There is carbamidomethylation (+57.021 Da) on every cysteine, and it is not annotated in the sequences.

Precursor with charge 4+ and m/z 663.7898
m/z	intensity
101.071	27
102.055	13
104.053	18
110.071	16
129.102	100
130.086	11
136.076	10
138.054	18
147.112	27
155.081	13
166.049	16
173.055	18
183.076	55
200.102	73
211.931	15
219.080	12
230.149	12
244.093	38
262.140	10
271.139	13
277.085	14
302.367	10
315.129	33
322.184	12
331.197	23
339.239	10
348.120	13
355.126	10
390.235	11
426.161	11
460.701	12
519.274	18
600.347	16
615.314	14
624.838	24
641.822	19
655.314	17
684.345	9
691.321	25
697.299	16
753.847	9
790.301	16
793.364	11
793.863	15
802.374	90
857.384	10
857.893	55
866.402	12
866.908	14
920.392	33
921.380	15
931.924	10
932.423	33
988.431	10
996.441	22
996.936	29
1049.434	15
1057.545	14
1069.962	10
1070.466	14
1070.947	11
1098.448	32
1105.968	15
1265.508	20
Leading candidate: AQDGAAM[Oxidation]EMQPLKSEEGGDGDEKDK, 98%
Elemental formula: C105H170N30O46S2
Precursor error: -1.0 ppm
Matched intensity: 59%
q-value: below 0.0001
Precursor neutral mass: 2651.130 Da
Marked peaks: 101.07 [Imm-Q], 102.06 [Imm-E], 104.05 [Imm-M], 129.10 [y1-H2O+], 130.09 [y1-NH3+], 147.11 [y1+], 173.06 [int DG], 183.08 [b2-NH3+], 200.10 [b2+], 219.08 [int AM[Oxidation]], 244.09 [int QD], 262.14 [y2+], 277.09 [int M[Oxidation]E], 315.13 [b3+], 339.24 [int PLK], 348.12 [int AM[Oxidation]E], 355.13 [b4-NH3+], 390.24 [y3+], 426.16 [b5-NH3+], 460.70 [y9++], 519.27 [y4+], 684.35 [int PLKSEE], 691.32 [y6+], 697.30 [y13++], 753.85 [y14++], 790.30 [b8+], 866.40 [y16++], 866.91 [y16++ M+1], 920.39 [y9+], 921.38 [y9+ M+1], 931.92 [y17++], 996.44 [y18++], 996.94 [y18++ M+1], 1069.96 [y19++], 1070.47 [y19++ M+1], 1265.51 [y12+]

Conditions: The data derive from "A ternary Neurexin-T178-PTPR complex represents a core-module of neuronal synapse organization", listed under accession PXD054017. Species in the dataset: Mus musculus and Rattus norvegicus. Conditions of this sample: material: brain membrane fraction; treatment: none (input membranes); method: Q Exactive HF-X, HCD top25. Proteins were proteolysed with trypsin. Fragmentation | HCD.